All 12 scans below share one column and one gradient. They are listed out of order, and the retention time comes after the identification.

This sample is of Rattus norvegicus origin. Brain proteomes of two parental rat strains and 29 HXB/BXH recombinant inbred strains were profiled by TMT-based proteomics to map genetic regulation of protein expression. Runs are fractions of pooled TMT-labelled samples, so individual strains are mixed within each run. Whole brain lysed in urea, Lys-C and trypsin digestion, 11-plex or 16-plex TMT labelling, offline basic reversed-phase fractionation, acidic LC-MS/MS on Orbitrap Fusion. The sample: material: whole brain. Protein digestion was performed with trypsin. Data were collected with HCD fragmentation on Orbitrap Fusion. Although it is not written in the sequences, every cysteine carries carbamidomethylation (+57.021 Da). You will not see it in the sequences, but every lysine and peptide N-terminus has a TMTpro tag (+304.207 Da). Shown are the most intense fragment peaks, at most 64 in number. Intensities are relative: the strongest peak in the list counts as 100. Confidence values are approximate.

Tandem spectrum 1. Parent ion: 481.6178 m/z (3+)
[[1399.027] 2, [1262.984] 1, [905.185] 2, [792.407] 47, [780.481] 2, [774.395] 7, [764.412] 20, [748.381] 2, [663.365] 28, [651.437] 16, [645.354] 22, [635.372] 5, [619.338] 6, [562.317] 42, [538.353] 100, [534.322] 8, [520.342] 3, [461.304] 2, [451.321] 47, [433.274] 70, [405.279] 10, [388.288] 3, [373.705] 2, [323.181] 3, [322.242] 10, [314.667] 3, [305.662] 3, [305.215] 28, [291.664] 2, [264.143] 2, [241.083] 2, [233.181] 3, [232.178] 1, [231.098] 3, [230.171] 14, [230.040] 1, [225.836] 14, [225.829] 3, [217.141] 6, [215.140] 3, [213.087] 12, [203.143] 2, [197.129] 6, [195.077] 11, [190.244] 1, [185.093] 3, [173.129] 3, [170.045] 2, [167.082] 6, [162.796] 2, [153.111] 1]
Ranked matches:
#1 QETEISK 98%
Identified fragments:
| m/z | ion |
|---|---|
| 451.321 | y1 |
| 538.353 | y2 |
| 651.437 | y3 |
| 780.481 | y4 |
| 433.274 | b1 |
| 562.317 | b2 |
| 663.365 | b3 |
| 792.407 | b4 |
| 520.342 | y2-H2O |
| 645.354 | b3-H2O |
| 774.395 | b4-H2O |
| 405.279 | a1 |
| 534.322 | a2 |
| 635.372 | a3 |
| 764.412 | a4 |
| 213.087 | ET-H2O internal |
| 231.098 | ET internal |
| 305.215 | tag ion |
Elution time: 59.5 minutes

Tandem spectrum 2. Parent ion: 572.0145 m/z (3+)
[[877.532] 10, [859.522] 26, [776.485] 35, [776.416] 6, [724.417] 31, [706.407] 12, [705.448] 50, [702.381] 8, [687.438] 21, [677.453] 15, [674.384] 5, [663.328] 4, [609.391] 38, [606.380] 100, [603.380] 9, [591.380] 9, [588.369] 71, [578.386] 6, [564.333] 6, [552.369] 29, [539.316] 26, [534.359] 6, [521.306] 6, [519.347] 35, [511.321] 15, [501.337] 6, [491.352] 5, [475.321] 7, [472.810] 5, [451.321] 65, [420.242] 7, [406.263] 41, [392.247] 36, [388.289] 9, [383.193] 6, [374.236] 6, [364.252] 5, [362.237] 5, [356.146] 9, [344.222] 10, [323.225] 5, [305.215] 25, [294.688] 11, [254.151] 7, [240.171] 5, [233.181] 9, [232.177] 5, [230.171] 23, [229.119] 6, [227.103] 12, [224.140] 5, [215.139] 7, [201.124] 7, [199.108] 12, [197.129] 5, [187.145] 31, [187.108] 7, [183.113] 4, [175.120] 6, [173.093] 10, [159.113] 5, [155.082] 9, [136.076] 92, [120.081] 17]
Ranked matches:
#1 TISVATLDGTK 99%
Identified fragments:
| m/z | ion |
|---|---|
| 451.321 | y1 |
| 552.369 | y2 |
| 609.391 | y3 |
| 724.417 | y4 |
| 406.263 | b1 |
| 519.347 | b2 |
| 606.380 | b3 |
| 705.448 | b4 |
| 776.485 | b5 |
| 877.532 | b6 |
| 534.359 | y2-H2O |
| 591.380 | y3-H2O |
| 706.407 | y4-H2O |
| 501.337 | b2-H2O |
| 588.369 | b3-H2O |
| 687.438 | b4-H2O |
| 859.522 | b6-H2O |
| 491.352 | a2 |
| 578.386 | a3 |
| 677.453 | a4 |
| 155.082 | AT-H2O internal |
| 159.113 | SV-CO internal |
| 173.093 | AT internal |
| 183.113 | IS-H2O internal |
| 187.108 | SV internal |
| 187.145 | TL-CO internal |
| 197.129 | TL-H2O internal |
| 201.124 | IS internal |
| 215.139 | TL internal |
| 229.119 | LD internal |
| 305.215 | tag ion |
Elution time: 99.7 minutes

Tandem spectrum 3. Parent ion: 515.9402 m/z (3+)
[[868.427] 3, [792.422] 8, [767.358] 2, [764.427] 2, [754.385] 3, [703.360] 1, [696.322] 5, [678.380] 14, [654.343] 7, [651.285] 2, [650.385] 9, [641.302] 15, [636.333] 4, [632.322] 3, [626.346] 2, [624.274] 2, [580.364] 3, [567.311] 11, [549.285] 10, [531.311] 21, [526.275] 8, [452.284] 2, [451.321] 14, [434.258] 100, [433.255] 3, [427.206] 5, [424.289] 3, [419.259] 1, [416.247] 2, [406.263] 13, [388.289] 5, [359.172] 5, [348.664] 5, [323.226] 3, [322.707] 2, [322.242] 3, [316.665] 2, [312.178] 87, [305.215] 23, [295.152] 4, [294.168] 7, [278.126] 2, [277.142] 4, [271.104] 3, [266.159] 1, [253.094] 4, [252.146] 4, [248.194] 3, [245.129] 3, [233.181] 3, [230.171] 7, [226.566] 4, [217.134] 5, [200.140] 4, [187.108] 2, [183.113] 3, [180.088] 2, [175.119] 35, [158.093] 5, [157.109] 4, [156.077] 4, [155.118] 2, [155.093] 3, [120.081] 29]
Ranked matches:
#1 EPFNIDVDHR 99%
Identified fragments:
| m/z | ion |
|---|---|
| 175.119 | y1 |
| 312.178 | y2 |
| 427.206 | y3 |
| 526.275 | y4 |
| 641.302 | y5 |
| 754.385 | y6 |
| 868.427 | y7 |
| 434.258 | b1 |
| 531.311 | b2 |
| 678.380 | b3 |
| 792.422 | b4 |
| 157.109 | y1-H2O |
| 158.093 | y1-NH3 |
| 294.168 | y2-H2O |
| 295.152 | y2-NH3 |
| 624.274 | y5-NH3 |
| 406.263 | a1 |
| 650.385 | a3 |
| 764.427 | a4 |
| 217.134 | PF-CO internal |
| 245.129 | PF internal |
| 253.094 | DH internal |
| 359.172 | PFN internal |
| 120.081 | imm F |
| 305.215 | tag ion |
Elution time: 83.6 minutes

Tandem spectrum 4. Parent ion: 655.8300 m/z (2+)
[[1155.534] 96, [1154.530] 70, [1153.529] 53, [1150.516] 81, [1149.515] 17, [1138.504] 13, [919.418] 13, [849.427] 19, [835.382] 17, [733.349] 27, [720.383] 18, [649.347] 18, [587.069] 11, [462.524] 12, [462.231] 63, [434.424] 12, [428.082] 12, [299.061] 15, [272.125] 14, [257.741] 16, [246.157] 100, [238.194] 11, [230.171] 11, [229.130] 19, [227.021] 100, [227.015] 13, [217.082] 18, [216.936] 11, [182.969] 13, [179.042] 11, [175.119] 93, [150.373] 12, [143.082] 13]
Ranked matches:
#1 SGEAAESEAR 99%
Identified fragments:
| m/z | ion |
|---|---|
| 175.119 | y1 |
| 246.157 | y2 |
| 462.231 | y4 |
| 733.349 | y7 |
| 919.418 | y9 |
| 649.347 | b4 |
| 720.383 | b5 |
| 849.427 | b6 |
| 229.130 | y2-NH3 |
| 272.125 | EAA internal |
Elution time: 19.6 minutes

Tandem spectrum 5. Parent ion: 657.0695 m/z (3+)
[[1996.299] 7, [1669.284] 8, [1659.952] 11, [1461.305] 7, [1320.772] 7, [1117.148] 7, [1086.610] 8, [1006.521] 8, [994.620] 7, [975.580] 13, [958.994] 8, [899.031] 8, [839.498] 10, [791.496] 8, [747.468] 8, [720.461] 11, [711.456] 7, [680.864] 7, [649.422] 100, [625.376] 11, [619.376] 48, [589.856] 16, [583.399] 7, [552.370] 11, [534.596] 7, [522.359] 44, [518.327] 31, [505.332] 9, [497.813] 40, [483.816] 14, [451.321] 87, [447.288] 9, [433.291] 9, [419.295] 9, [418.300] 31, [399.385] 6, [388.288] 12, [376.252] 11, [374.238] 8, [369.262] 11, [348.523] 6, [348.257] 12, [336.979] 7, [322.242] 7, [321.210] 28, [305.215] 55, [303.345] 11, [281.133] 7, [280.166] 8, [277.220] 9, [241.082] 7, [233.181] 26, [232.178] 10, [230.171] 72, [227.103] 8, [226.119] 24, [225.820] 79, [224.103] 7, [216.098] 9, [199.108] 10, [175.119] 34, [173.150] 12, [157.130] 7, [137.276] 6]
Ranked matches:
#1 KQEPSAAPTK 99%
Identified fragments:
| m/z | ion |
|---|---|
| 451.321 | y1 |
| 552.370 | y2 |
| 649.422 | y3 |
| 720.461 | y4 |
| 791.496 | y5 |
| 975.580 | y7 |
| 369.262 | b1++ |
| 433.291 | b2++ |
| 994.620 | b3 |
| 497.813 | b3++ |
| 589.856 | b5++ |
| 625.376 | b6++ |
| 1320.772 | b7 |
| 1086.610 | y8-H2O |
| 305.215 | tag ion |
Elution time: 57.6 minutes

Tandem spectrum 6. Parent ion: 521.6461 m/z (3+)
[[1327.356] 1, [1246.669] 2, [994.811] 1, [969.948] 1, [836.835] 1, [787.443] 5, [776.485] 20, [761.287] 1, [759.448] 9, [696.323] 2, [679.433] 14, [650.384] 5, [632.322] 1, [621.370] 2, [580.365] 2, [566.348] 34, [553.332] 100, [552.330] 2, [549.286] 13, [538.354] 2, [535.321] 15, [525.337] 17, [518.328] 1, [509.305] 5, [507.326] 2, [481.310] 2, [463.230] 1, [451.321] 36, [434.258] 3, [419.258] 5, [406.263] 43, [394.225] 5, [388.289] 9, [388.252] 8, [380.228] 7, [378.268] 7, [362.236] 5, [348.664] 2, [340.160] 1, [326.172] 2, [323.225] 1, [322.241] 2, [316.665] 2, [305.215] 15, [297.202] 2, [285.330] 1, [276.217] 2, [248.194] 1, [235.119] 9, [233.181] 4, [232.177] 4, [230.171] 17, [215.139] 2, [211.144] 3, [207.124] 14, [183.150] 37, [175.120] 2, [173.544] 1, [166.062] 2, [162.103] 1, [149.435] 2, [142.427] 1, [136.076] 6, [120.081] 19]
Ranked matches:
#1 TFPHPIDK 99%
Identified fragments:
| m/z | ion |
|---|---|
| 451.321 | y1 |
| 566.348 | y2 |
| 679.433 | y3 |
| 776.485 | y4 |
| 406.263 | b1 |
| 553.332 | b2 |
| 650.384 | b3 |
| 787.443 | b4 |
| 394.225 | b4++ |
| 535.321 | b2-H2O |
| 378.268 | a1 |
| 525.337 | a2 |
| 759.448 | a4 |
| 183.150 | PI-CO internal |
| 207.124 | PH-CO internal |
| 211.144 | PI internal |
| 235.119 | PH internal |
| 326.172 | PID internal |
| 463.230 | HPID internal |
| 120.081 | imm F |
| 305.215 | tag ion |
Elution time: 82.5 minutes

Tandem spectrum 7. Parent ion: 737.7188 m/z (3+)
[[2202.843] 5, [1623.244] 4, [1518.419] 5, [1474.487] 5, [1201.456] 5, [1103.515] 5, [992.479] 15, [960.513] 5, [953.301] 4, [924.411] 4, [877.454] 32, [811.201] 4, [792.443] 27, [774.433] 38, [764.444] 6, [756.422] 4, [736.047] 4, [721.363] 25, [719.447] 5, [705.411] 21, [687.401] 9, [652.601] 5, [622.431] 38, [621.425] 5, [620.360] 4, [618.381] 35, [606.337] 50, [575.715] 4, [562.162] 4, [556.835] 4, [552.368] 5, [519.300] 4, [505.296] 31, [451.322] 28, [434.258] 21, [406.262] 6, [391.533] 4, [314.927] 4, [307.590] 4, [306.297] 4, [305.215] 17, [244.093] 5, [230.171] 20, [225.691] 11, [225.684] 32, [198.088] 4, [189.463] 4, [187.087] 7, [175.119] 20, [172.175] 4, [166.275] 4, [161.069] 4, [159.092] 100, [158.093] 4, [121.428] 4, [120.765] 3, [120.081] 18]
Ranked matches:
#1 EALSSWLQDGVDGFQVR 99%
Identified fragments:
| m/z | ion |
|---|---|
| 175.119 | y1 |
| 606.337 | y5 |
| 721.363 | y6 |
| 877.454 | y8 |
| 992.479 | y9 |
| 434.258 | b1 |
| 505.296 | b2 |
| 618.381 | b3 |
| 705.411 | b4 |
| 792.443 | b5 |
| 158.093 | y1-NH3 |
| 1103.515 | y10-NH3 |
| 687.401 | b4-H2O |
| 774.433 | b5-H2O |
| 960.513 | b6-H2O |
| 406.262 | a1 |
| 764.444 | a5 |
| 244.093 | QD internal |
| 120.081 | imm F |
| 159.092 | imm W |
| 305.215 | tag ion |
Elution time: 111.3 minutes

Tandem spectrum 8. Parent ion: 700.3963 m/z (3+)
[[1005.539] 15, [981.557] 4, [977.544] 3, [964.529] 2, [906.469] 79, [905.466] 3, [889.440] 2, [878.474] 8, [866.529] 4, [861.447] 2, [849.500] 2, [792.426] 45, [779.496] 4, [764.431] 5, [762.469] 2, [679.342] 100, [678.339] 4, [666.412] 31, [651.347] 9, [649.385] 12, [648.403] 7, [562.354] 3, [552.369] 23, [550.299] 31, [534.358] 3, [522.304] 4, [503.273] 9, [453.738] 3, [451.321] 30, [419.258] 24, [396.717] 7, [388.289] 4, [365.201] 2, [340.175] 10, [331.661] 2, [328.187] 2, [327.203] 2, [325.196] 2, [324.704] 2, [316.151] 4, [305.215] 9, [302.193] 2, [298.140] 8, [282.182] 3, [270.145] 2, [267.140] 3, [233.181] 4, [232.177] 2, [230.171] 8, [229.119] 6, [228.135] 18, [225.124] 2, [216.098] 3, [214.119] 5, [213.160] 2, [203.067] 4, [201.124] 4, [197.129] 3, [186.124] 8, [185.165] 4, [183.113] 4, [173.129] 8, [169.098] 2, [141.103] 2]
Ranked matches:
#1 NMELNVLDSLNTK 99%
Identified fragments:
| m/z | ion |
|---|---|
| 451.321 | y1 |
| 552.369 | y2 |
| 666.412 | y3 |
| 779.496 | y4 |
| 866.529 | y5 |
| 981.557 | y6 |
| 419.258 | b1 |
| 550.299 | b2 |
| 679.342 | b3 |
| 792.426 | b4 |
| 906.469 | b5 |
| 1005.539 | b6 |
| 534.358 | y2-H2O |
| 648.403 | y3-H2O |
| 649.385 | y3-NH3 |
| 324.704 | y3-H2O++ |
| 325.196 | y3-NH3++ |
| 762.469 | y4-NH3 |
| 849.500 | y5-NH3 |
| 964.529 | y6-NH3 |
| 889.440 | b5-NH3 |
| 522.304 | a2 |
| 651.347 | a3 |
| 764.431 | a4 |
| 878.474 | a5 |
| 977.544 | a6 |
| 173.129 | SL-CO internal |
| 183.113 | SL-H2O internal |
| 185.165 | VL-CO internal |
| 186.124 | NV-CO internal |
| 201.124 | SL internal |
| 203.067 | DS internal |
| 213.160 | VL internal |
| 214.119 | NV internal |
| 216.098 | NT internal |
| 228.135 | LN internal |
| 229.119 | LD internal |
| 298.140 | LDS-H2O internal |
| 316.151 | LDS internal |
| 327.203 | LNV internal |
| 328.187 | VLD internal |
| 305.215 | tag ion |
Elution time: 107.3 minutes

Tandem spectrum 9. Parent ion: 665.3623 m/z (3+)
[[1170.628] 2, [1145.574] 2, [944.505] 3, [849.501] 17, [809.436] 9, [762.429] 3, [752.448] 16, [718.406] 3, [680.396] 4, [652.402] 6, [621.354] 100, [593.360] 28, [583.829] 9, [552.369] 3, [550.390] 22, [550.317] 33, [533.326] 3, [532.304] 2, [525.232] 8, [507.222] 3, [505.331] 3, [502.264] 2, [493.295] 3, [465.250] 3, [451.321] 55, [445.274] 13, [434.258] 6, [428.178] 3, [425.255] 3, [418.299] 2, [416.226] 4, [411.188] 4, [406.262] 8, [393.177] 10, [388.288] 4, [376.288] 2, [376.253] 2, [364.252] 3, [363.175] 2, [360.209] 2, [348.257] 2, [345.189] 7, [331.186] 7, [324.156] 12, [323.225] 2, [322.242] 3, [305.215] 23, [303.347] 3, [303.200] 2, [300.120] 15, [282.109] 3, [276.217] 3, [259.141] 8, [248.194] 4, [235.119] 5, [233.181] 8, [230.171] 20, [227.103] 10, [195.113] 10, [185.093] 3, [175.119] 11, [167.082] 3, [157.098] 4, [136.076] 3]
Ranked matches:
#1 TSGAPPESNPSDVK 99%
Identified fragments:
| m/z | ion |
|---|---|
| 451.321 | y1 |
| 550.390 | y2 |
| 752.448 | y4 |
| 849.501 | y5 |
| 425.255 | y5++ |
| 406.262 | b1 |
| 493.295 | b2 |
| 550.317 | b3 |
| 621.354 | b4 |
| 718.406 | b5 |
| 944.505 | b7 |
| 1145.574 | b9 |
| 532.304 | b3-H2O |
| 593.360 | a4 |
| 157.098 | PS-CO internal |
| 167.082 | PS-H2O internal |
| 185.093 | PS internal |
| 195.113 | PP internal |
| 227.103 | PE internal |
| 282.109 | PSD-H2O internal |
| 300.120 | PSD internal |
| 324.156 | PPE internal |
| 411.188 | PPES internal |
| 428.178 | PESN internal |
| 525.232 | PPESN internal |
| 305.215 | tag ion |
Elution time: 65.6 minutes

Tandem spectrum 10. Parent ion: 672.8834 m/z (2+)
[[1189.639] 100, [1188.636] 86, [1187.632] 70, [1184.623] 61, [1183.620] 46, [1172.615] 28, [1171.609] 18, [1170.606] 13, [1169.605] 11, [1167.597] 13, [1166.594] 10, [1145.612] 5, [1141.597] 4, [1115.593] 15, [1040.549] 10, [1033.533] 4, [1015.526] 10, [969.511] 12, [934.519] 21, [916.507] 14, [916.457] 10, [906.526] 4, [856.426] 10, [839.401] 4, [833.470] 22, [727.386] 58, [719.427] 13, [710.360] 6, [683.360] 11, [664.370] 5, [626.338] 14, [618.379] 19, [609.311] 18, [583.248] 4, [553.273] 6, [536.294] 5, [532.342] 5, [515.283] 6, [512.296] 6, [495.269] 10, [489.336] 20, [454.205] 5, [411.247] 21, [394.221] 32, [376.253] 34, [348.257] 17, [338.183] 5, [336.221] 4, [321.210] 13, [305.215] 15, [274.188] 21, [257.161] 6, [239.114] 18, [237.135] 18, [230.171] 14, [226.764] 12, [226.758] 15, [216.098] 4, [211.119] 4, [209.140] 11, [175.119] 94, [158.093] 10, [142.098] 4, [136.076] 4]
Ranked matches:
#1 ALETNTHVR 99%
Identified fragments:
| m/z | ion |
|---|---|
| 175.119 | y1 |
| 274.188 | y2 |
| 411.247 | y3 |
| 512.296 | y4 |
| 626.338 | y5 |
| 727.386 | y6 |
| 856.426 | y7 |
| 969.511 | y8 |
| 376.253 | b1 |
| 489.336 | b2 |
| 618.379 | b3 |
| 719.427 | b4 |
| 833.470 | b5 |
| 934.519 | b6 |
| 536.294 | b7++ |
| 158.093 | y1-NH3 |
| 257.161 | y2-NH3 |
| 394.221 | y3-NH3 |
| 495.269 | y4-NH3 |
| 609.311 | y5-NH3 |
| 710.360 | y6-NH3 |
| 839.401 | y7-NH3 |
| 916.507 | b6-H2O |
| 348.257 | a1 |
| 906.526 | a6 |
| 664.370 | precursor-NH3++ |
| 209.140 | HV-CO internal |
| 211.119 | TH-CO internal |
| 216.098 | TN internal |
| 237.135 | HV internal |
| 239.114 | TH internal |
| 338.183 | THV internal |
| 454.205 | TNTH internal |
| 305.215 | tag ion |
Elution time: 38.7 minutes

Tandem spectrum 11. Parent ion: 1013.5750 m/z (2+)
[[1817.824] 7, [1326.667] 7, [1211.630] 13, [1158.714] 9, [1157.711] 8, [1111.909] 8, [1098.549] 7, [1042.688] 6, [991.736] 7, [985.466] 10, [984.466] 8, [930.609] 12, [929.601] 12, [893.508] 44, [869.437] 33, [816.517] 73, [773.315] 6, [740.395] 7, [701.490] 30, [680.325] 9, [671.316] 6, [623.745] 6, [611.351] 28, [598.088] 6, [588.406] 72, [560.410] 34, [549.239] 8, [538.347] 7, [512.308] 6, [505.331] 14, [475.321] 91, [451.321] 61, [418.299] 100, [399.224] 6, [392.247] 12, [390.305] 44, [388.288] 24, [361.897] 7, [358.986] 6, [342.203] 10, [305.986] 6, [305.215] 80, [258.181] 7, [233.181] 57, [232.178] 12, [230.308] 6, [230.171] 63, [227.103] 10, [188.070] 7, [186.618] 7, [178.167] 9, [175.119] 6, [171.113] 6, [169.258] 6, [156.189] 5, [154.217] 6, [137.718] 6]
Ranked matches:
#1 LGILDLLDEECK 99%
Identified fragments:
| m/z | ion |
|---|---|
| 451.321 | y1 |
| 611.351 | y2 |
| 740.395 | y3 |
| 869.437 | y4 |
| 984.466 | y5 |
| 418.299 | b1 |
| 475.321 | b2 |
| 588.406 | b3 |
| 701.490 | b4 |
| 816.517 | b5 |
| 929.601 | b6 |
| 1042.688 | b7 |
| 1157.711 | b8 |
| 390.305 | a1 |
| 560.410 | a3 |
| 171.113 | GI internal |
| 342.203 | ILD internal |
| 399.224 | GILD internal |
| 305.215 | tag ion |
| 930.609 | b6 13C |
| 1158.714 | b8 13C |
Elution time: 114.2 minutes

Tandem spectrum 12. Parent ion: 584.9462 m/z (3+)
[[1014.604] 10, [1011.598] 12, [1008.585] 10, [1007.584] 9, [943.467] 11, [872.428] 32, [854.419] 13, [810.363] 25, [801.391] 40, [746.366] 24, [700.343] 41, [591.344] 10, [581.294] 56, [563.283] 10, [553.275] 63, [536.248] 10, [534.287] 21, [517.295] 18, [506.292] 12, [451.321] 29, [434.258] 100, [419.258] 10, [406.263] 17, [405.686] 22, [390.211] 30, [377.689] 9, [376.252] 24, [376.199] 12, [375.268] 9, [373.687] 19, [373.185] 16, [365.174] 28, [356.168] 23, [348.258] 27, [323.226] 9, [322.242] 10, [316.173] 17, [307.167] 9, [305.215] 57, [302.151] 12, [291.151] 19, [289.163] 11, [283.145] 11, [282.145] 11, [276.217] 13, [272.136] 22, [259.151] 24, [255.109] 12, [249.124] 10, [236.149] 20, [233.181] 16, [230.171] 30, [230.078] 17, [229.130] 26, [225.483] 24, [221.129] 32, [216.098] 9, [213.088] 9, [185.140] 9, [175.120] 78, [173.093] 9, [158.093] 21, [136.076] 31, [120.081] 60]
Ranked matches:
#1 EM(+15.99)NDAATFYTNR 99%
Identified fragments:
| m/z | ion |
|---|---|
| 175.120 | y1 |
| 289.163 | y2 |
| 390.211 | y3 |
| 553.275 | y4 |
| 700.343 | y5 |
| 801.391 | y6 |
| 872.428 | y7 |
| 943.467 | y8 |
| 434.258 | b1 |
| 581.294 | b2 |
| 810.363 | b4 |
| 158.093 | y1-NH3 |
| 272.136 | y2-NH3 |
| 373.185 | y3-NH3 |
| 536.248 | y4-NH3 |
| 854.419 | y7-H2O |
| 517.295 | b2-CH4SO |
| 563.283 | b2-H2O |
| 746.366 | b4-CH4SO |
| 406.263 | a1 |
| 173.093 | AT internal |
| 216.098 | TN internal |
| 221.129 | TF-CO internal |
| 230.078 | ND internal |
| 249.124 | TF internal |
| 120.081 | imm F |
| 136.076 | imm Y |
| 305.215 | tag ion |
Elution time: 62.5 minutes